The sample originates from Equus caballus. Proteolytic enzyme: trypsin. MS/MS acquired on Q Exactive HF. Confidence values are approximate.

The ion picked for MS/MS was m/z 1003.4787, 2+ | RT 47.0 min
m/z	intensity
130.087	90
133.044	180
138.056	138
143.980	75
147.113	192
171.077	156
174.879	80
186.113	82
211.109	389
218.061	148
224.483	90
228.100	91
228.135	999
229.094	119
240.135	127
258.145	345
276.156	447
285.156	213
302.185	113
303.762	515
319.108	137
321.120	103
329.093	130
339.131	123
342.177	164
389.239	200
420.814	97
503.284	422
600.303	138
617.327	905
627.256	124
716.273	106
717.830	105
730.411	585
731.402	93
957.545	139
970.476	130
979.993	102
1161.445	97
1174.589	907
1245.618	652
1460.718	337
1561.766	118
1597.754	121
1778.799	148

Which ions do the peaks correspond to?
m/z 228.135: b_2
m/z 1174.589: y_10
m/z 617.327: y_5
m/z 1245.618: y_11
m/z 730.411: y_6
m/z 276.156: y_2
m/z 503.284: y_4
m/z 211.109: b_2-NH3
m/z 258.145: y_2-H2O
m/z 1460.718: y_13
m/z 285.156: b_3
m/z 389.239: y_3
m/z 147.113: y_1
m/z 133.044: imm. C(cam)
m/z 342.177: LNN internal
m/z 218.061: GC[+57.0215] internal
m/z 957.545: y_8
m/z 600.303: y_5-NH3
m/z 319.108: GC[+57.0215]T internal
m/z 229.094: NN internal
m/z 1561.766: y_14
m/z 130.087: y_1-NH3

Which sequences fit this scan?
VQGC[+57.0215]TSQAGC[+57.0215]NLLNNIEK - firm

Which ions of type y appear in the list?
y1, y2, y3, y4, y5, y6, y8, y10, y11, y13 and y14.

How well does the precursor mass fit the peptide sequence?
Referenced to the computed m/z of 1003.4751, the error is +3.6 ppm.

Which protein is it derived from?
UPAR/Ly6 domain-containing protein (A0A9L0SQH8), residues 87 to 104 (shared; other genes: 2).